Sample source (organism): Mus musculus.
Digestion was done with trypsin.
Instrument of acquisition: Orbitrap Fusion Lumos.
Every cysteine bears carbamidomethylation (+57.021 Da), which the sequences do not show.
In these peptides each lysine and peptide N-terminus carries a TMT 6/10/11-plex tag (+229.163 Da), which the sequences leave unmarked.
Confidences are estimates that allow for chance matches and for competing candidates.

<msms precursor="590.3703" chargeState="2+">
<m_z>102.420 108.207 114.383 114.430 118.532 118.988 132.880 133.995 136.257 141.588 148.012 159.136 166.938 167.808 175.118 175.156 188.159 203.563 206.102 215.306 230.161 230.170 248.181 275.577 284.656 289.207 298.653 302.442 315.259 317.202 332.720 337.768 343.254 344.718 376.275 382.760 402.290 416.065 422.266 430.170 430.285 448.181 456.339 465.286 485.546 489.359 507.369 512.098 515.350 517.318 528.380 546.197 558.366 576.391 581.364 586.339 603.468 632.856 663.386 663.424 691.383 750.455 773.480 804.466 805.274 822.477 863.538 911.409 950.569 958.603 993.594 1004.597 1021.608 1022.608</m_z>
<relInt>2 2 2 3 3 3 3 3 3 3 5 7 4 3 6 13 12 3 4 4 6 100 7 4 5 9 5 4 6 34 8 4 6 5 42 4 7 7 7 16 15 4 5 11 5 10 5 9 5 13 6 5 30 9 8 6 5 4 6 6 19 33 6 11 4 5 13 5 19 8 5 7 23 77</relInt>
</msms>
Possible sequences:
- SISSSLK	0.95
Modifications: only the fixed ones
Monoisotopic mass: 1178.7276 Da
Precursor mass error: -1.3 ppm
Share of listed intensity explained: 44%
Cleavages seen: 6 of 6
Order not shown by the fragments: none
Identified fragments: y1 (376.275), y2 (489.359), y3 (576.391), y4 (663.424), y5 (750.455), y6 (863.538), b1 (317.202), b2 (430.285), b3 (517.318), b5 (691.383), b6 (804.466), b4-H2O (586.339), a1 (289.207), a2 (402.290), a5 (663.386), prec-H2O++ (581.364), whole tag (230.170)